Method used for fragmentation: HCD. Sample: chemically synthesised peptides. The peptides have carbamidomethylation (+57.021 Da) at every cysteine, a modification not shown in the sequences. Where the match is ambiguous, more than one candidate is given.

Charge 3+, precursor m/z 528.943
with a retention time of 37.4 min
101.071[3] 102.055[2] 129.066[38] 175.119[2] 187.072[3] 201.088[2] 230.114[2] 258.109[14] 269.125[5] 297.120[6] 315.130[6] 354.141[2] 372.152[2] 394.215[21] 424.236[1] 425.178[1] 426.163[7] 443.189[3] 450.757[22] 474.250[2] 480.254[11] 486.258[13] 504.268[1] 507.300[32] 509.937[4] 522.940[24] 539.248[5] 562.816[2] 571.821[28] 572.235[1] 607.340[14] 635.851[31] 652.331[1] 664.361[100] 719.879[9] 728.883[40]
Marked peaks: 175.12 y1, 394.22 y6²⁺, 450.76 y7²⁺, 507.30 y8²⁺, 571.82 y9²⁺, 607.34 y10²⁺, 635.85 y11²⁺, 664.36 y12²⁺, 728.88 y13²⁺, 486.26 y13³⁺, 509.94 y14³⁺, 129.07 b2, 258.11 b3, 315.13 b4, 372.15 b5, 443.19 b6, 572.24 b7, 562.82 y9-H2O²⁺, 719.88 y13-H2O²⁺, 297.12 b4-H2O, 354.14 b5-H2O, 425.18 b6-H2O, 101.07 a2, 230.11 a3, 522.94 precursor-H2O³⁺, 187.07 internal EG, 201.09 internal AE, 102.06 imm E
First choice: GAEGGAELLPFPRDR, 99%
Modified residues: none; Monoisotopic mass: 1583.8056 Da; Explained intensity: 93%; Cleavages seen: 10 of 14; Order taken from the database: P10-D14